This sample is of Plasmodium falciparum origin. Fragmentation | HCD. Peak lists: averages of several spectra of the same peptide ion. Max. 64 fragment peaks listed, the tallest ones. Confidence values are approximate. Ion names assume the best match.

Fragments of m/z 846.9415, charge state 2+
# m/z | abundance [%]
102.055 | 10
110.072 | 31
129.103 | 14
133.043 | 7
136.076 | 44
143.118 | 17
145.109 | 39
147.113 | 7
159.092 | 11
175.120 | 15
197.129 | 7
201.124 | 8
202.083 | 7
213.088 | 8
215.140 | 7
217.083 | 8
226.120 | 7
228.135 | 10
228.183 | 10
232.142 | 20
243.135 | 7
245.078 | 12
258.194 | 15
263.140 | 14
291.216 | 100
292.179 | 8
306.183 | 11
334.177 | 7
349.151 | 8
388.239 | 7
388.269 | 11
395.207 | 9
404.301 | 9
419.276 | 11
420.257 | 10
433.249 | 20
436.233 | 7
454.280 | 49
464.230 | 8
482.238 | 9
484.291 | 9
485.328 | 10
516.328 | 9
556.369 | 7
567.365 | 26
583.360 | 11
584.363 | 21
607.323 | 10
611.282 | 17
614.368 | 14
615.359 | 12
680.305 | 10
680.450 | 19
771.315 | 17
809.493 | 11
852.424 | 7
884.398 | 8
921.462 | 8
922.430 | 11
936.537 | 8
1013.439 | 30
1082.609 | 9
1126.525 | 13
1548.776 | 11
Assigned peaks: 102.06: imm. E; 133.04: imm. C(cam); 136.08: imm. Y; 145.11: tag ion; 215.14: int LE-CO; 217.08: int SE; 232.14: b1; 243.14: int LE; 291.22: y1; 395.21: b2; 454.28: y2; 464.23: b3-H2O; 482.24: b3; 567.37: y3; 611.28: b4; 680.45: y4; 771.32: b5; 809.49: y5; 884.40: b6; 1013.44: b7; 1082.61: y7; 1126.53: b8
ID: [+144.1021]-SYSEC[+57.0215]LELLYK[+144.1021], almost certain, 99%
Mods: an iTRAQ 4-plex tag on the N-terminus, carbamidomethylation on C5 and an iTRAQ 4-plex tag on K11 | Chemical formula: C71[13C]6H121N15[15N]2O23S | Theoretical neutral mass: 1691.8684 Da | Explained intensity: 51% | Cleavages seen: 10 of 10 | Residues the ladder does not order: none